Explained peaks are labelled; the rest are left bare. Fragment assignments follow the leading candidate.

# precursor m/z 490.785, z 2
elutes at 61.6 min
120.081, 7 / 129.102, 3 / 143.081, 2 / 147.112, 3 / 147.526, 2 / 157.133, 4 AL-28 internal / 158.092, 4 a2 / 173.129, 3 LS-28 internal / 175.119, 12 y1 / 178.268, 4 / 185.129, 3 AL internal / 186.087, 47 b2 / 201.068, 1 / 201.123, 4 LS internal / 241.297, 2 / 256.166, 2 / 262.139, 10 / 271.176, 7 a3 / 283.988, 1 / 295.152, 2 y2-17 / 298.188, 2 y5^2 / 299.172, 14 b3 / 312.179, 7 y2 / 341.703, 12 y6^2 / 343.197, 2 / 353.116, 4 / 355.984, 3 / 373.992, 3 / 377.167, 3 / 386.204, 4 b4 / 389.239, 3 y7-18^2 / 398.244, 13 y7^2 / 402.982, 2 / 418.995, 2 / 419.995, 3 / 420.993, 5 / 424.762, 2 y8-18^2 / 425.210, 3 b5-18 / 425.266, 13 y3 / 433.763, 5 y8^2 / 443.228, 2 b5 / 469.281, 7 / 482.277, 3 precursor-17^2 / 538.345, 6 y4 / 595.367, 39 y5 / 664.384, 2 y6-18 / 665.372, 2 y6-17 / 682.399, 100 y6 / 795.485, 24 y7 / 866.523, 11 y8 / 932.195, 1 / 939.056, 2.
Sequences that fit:
#1 [+43.0058]-AALSGLLHR, 0.90
Modified residues: carbamylation on the N-terminus | Formula: C42H73N15O12 | Cleavages seen: 8 of 8 | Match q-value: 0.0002 | Protein's organism: Mus musculus

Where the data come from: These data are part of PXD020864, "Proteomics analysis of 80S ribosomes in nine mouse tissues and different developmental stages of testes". Taxon: Mus musculus. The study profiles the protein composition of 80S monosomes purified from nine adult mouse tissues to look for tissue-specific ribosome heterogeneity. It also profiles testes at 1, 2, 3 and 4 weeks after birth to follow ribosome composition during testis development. Sample details: material: liver; time: adult; extract: 80S ribosome (monosome) proteins. The protease here was trypsin. Instrument: Orbitrap Fusion Lumos; fragmentation: HCD.